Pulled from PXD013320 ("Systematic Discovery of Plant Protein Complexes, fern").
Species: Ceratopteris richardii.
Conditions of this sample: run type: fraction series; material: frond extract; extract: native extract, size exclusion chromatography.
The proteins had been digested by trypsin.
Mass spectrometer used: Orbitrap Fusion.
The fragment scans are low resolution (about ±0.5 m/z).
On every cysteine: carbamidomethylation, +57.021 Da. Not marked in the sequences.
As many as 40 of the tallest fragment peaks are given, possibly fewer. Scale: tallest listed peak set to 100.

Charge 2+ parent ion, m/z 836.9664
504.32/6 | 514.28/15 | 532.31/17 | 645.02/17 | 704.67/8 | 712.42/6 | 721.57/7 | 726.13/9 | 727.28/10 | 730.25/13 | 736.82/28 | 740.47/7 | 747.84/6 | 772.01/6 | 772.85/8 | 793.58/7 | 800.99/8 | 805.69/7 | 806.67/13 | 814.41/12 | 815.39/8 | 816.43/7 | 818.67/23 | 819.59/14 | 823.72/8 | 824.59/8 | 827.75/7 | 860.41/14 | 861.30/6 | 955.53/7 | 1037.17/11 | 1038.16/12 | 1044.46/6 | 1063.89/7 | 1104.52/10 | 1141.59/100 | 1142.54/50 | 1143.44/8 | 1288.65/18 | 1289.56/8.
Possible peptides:
1) GTLLFPAINVNDAVTK [75%]
Assigned peaks:
504.32/6 "a5" | 514.28/15 "b5-H2O" | 532.31/17 "b5" | 645.02/17 "y12²⁺" | 704.67/8 "unassigned" | 712.42/6 "unassigned" | 721.57/7 "unassigned" | 726.13/9 "unassigned" | 727.28/10 "unassigned" | 730.25/13 "unassigned" | 736.82/28 "unassigned" | 740.47/7 "unassigned" | 747.84/6 "unassigned" | 772.01/6 "unassigned" | 772.85/8 "unassigned" | 793.58/7 "unassigned" | 800.99/8 "unassigned" | 805.69/7 "unassigned" | 806.67/13 "unassigned" | 814.41/12 "unassigned" | 815.39/8 "unassigned" | 816.43/7 "unassigned" | 818.67/23 "unassigned" | 819.59/14 "unassigned" | 823.72/8 "unassigned" | 824.59/8 "unassigned" | 827.75/7 "unassigned" | 860.41/14 "y8" | 861.30/6 "y8 iso1" | 955.53/7 "y9-H2O" | 1037.17/11 "unassigned" | 1038.16/12 "unassigned" | 1044.46/6 "y10" | 1063.89/7 "unassigned" | 1104.52/10 "unassigned" | 1141.59/100 "y11" | 1142.54/50 "y11 iso1" | 1143.44/8 "unassigned" | 1288.65/18 "y12" | 1289.56/8 "y12 iso1".